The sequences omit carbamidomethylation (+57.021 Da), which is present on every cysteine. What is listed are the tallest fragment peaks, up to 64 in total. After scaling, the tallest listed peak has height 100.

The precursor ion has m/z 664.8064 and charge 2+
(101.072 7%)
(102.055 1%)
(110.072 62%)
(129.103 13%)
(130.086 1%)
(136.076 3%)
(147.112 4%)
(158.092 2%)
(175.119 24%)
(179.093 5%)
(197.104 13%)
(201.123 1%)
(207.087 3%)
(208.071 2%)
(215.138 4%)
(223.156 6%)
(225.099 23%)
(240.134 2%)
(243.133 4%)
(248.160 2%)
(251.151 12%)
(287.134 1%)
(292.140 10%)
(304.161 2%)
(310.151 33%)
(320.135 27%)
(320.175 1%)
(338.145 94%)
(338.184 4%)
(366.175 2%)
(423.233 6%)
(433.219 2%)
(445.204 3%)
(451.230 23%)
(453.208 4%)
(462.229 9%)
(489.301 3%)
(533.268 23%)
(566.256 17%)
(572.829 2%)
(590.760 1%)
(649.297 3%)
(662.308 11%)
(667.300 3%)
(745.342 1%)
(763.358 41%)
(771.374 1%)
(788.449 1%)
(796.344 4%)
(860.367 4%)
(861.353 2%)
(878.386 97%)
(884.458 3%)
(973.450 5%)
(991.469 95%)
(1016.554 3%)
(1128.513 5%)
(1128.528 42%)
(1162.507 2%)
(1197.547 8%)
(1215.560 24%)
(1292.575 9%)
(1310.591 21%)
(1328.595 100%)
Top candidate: [Acetyl]-ASHLDTEAGTER - 0.99
Formula: C53H85N17O23 | Calculated monoisotopic mass: 1327.6004 Da | Precursor error: -1.6 ppm | Intensity explained: 78% | Backbone bonds with an ion: 10 of 11 | Neutral mass: 1327.598 Da | Residues the ladder does not order: G9-T10
Annotated peaks:
- y1, 175.119
- y2, 304.161
- y4, 462.229
- y5, 533.268
- y6, 662.308
- y7, 763.358
- y8, 878.386
- y9, 991.469
- y10, 1128.528
- y11, 1215.560
- b3, 338.145
- b4, 451.230
- b5, 566.256
- b6, 667.300
- b7, 796.344
- y1-NH3, 158.092
- y2-NH3, 287.134
- y4-NH3, 445.204
- y7-H2O, 745.342
- y8-H2O, 860.367
- y8-NH3, 861.353
- y9-H2O, 973.450
- y11-H2O, 1197.547
- b3-H2O, 320.135
- b4-H2O, 433.219
- b6-H2O, 649.297
- a3, 310.151
- a4, 423.233
- int(SH-CO), 197.104
- int(SH-H2O), 207.087
- int(HL-CO), 223.156
- int(SH), 225.099
- int(HL), 251.151
- int(SHL), 338.184
- int(HLD), 366.175
- int(SHLD), 453.208
- imm E, 102.055
- imm H, 110.072

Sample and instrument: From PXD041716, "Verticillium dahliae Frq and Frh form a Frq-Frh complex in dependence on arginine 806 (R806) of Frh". Sample from Verticillium dahliae JR2. Sample details: strain: JR2; material: mycelium; medium: simulated xylem medium; time: 2 days; extract: GFP pull-down eluate. Digestion of the proteins employed trypsin. MS used: Q Exactive HF. Charge deconvolution was applied to those fragments whose charge was readable.